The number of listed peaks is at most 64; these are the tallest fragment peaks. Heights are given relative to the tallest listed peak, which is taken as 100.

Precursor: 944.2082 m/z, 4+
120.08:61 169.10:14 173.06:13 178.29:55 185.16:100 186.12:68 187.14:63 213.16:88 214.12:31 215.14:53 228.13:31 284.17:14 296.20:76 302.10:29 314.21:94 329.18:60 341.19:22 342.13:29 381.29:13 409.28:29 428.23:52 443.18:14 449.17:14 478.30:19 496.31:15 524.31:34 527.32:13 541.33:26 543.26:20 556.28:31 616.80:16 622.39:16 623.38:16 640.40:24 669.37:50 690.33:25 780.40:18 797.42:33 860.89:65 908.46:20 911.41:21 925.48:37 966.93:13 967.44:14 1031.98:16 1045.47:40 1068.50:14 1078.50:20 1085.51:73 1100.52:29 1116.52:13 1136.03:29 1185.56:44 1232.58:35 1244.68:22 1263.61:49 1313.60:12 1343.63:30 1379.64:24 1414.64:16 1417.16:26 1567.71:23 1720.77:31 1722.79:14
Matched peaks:
* 284.17 = y_2+ +HK
* 341.19 = y_3+ +G
* 428.23 = y_4+ +S
* 556.28 = y_5+ +Q
* 669.37 = y_6+ +L
* 797.42 = y_7+ +Q
* 925.48 = y_8+ +Q
* 1085.51 = y_9+ +C[Carbamidomethyl]
* 543.26 = y_9++
* 1232.58 = y_10+ +F
* 616.80 = y_10++
* 1379.64 = y_11+ +F
* 690.33 = y_11++
* 1720.77 = y_14+ +PED
* 860.89 = y_14++
* 911.41 = y_15++ +T
* 1031.98 = y_17++ +IQ
* 1100.52 = y_18++ +H
* 1136.03 = y_19++ +A
* 1185.56 = y_20++ +V
* 1263.61 = y_22++ +GV
* 1343.63 = y_23++ +C[Carbamidomethyl]
* 1417.16 = y_24++ +F
* 1567.71 = y_27++ +GDE
* 1045.47 = y_27+++
* 1078.50 = y_28+++ +V
* 1116.52 = y_29+++ +N
* 213.16 = b_2+ +VL
* 314.21 = b_3+ +T
* 541.33 = b_5+ +LN
* 640.40 = b_6+ +V
* 780.40 = y_7-NH3+
* 908.46 = y_8-NH3+
* 1068.50 = y_9-NH3+
* 966.93 = y_16-NH3++
* 296.20 = b_3-H2O+
* 409.28 = b_4-H2O+
* 524.31 = b_5-NH3+
* 622.39 = b_6-H2O+
* 623.38 = b_6-NH3+
* 185.16 = a_2+
* 173.06 = internal GD
* 186.12 = internal NV-CO
* 187.14 = internal LT-CO
* 214.12 = internal NV
* 215.14 = internal LT
* 228.13 = internal LN
* 302.10 = internal GDE
* 329.18 = internal TLN
* 342.13 = internal PED
* 443.18 = internal TPED
* 449.17 = internal GDEF
* 120.08 = imm(F)
Putative peptide: VLTLNVGDEFC[Carbamidomethyl]GVVAHIQTPEDFFC[Carbamidomethyl]QQLQSGHK
Certainty: 99%
Chemical formula: C166H253N45O52S2; Theoretical neutral mass: 3772.7978 Da; Mass error: +1.6 ppm; Precursor neutral mass: 3772.804 Da

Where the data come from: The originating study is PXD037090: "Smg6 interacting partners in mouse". The origin of the sample is Mus musculus. Conditions of this sample: material: chromatoid body from testis; genotype: control (Smg6 floxed, Ngn3-Cre negative); extract: DDX4 immunoprecipitation (chromatoid body isolation). Protease for the digest: trypsin. Instrument: LTQ Orbitrap Elite (fragmentation by HCD).